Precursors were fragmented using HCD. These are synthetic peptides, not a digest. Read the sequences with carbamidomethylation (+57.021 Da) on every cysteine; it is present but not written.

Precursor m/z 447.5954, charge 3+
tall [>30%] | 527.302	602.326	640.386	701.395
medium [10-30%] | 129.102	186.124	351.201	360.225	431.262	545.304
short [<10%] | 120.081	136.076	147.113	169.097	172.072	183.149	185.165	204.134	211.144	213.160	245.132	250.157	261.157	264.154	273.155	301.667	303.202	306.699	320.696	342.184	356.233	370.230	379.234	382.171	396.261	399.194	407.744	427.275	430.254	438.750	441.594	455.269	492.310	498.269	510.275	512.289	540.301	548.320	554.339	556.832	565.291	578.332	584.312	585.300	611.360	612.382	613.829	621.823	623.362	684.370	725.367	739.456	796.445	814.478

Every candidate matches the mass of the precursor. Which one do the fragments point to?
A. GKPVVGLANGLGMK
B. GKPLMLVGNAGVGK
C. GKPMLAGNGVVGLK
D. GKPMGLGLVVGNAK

B, GKPLMLVGNAGVGK. Matched fragment ions of the b and y series: 3 for A, 22 for B, 7 for C and 5 for D.

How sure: 99%
Ion assignments:
y1-H2O+	129.102
y1+	147.113
b2-NH3+	169.097
int. GN	172.072
int. PL-CO	183.149
int. LV-CO	185.165
b2+	186.124
y2+	204.134
int. PL	211.144
int. LV	213.160
int. LM	245.132
b5++	264.154
y6++	273.155
y7++	301.667
y3+	303.202
b6++	320.696
int. PLM	342.184
y8++	351.201
y4+	360.225
b7++	370.230
b4-NH3+	379.234
b4+	396.261
y9++	407.744
y5+	431.262
p-H2O+++	441.594
int. PLML	455.269
b5-NH3+	510.275
b5+	527.302
y6+	545.304
int. PLMLV	554.339
y12++	578.332
y7-NH3+	585.300
y7+	602.326
int. PLMLVG	611.360
b6-NH3+	623.362
b6+	640.386
y8-NH3+	684.370
y8+	701.395
b7+	739.456
y9+	814.478